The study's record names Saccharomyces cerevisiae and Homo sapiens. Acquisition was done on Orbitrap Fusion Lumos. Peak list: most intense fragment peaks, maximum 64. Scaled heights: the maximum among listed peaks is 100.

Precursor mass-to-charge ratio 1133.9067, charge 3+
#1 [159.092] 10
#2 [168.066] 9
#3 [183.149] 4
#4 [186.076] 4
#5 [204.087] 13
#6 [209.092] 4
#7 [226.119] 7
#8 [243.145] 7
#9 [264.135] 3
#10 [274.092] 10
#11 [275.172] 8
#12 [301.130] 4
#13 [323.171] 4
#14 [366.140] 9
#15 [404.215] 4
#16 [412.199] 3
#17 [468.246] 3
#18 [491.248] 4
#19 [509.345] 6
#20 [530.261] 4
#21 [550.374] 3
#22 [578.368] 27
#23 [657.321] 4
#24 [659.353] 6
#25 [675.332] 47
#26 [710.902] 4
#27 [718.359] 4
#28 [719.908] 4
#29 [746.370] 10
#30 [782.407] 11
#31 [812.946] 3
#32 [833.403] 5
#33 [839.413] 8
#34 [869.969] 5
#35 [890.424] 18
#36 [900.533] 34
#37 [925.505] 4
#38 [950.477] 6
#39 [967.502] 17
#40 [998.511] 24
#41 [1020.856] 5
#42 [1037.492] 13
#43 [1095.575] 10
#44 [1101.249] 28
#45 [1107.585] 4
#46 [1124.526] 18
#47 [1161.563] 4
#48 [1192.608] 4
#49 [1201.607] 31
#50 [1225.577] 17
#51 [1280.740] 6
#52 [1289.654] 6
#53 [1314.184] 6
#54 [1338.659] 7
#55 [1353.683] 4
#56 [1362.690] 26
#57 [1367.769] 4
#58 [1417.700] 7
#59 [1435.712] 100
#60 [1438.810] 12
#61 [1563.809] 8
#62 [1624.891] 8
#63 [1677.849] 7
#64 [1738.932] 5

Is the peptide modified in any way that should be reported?
Yes. The peptide carries the following: phosphorylation on S6.

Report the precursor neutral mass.
Subtract 1.00728 from the m/z and multiply the result by 3: 3398.698 Da.

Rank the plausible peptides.
1. KLGPIS(+79.97)PPQPPSVSAWNKPLTSFGSAPSSEGAK | 99%

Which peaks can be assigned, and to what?
275.17: y3+, 404.22: y4+, 491.25: y5+, 675.33: y7+, 746.37: y8+, 833.40: y9+, 890.42: y10+, 1037.49: y11+, 1124.53: y12+, 1225.58: y13+, 1338.66: y14+, 1435.71: y15+, 718.36: y15++, 1563.81: y16+, 782.41: y16++, 1677.85: y17+, 1201.61: y24++, 1362.69: y27++, 509.35: b5+, 998.51: b9+, 1192.61: b11+, 657.32: y7-H2O+, 1417.70: y15-H2O+, 1353.68: y27-H2O++, 578.37: b6-H3PO4+, 900.53: b9-H3PO4+, 1280.74: b13-H3PO4+, 1367.77: b14-H3PO4+, 1438.81: b15-H3PO4+, 719.91: b15-H3PO4++, 1624.89: b16-H3PO4+, 812.95: b16-H3PO4++, 1738.93: b17-H3PO4+, 869.97: b17-H3PO4++, 1101.25: prec-H3PO4+++, 226.12: int(PQ), 243.15: int(NK), 301.13: int(WN), 323.17: int(PPQ), 468.25: int(PPSVS), 159.09: immonium W

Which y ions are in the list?
y3, y4, y5, y7, y8, y9, y10, y11, y12, y13, y14, y15, y16, y17, y24 and y27.

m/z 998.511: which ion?
Assignment for m/z 998.511: b9+, i.e. the first 9 residues (KLGPISPPQ), charge 1+.

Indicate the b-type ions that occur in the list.
b5, b9 and b11.